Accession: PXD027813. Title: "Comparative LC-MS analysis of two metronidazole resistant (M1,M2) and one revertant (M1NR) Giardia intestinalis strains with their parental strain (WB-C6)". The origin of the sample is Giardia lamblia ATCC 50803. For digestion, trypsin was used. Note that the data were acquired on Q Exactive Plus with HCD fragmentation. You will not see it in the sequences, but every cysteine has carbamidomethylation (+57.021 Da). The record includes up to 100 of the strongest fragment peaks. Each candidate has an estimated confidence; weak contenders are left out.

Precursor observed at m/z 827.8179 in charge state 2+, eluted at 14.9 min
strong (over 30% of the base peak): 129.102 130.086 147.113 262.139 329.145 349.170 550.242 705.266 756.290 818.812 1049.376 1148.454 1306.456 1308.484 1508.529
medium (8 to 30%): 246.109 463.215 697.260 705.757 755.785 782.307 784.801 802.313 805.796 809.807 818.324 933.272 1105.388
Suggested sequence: SGTTCVSCTESNSDK with a sodium ion in place of a proton (+21.982 Da); the site is not settled
Probability: 0.90
Not ruled out: none
Fragment assignments: 129.102 -> y1-H2O; 130.086 -> y1-NH3; 147.113 -> y1; 246.109 -> b3; 262.139 -> y2; 329.145 -> b4-H2O; 349.170 -> y3; 463.215 -> y4; 550.242 -> y5; 705.266 -> y12²⁺; 755.785 -> y13²⁺; 802.313 -> y7; 818.812 -> p-H2O²⁺; 1049.376 -> y9; 1105.388 -> b10; 1148.454 -> y10; 1306.456 -> b12; 1308.484 -> y11; 1508.529 -> b14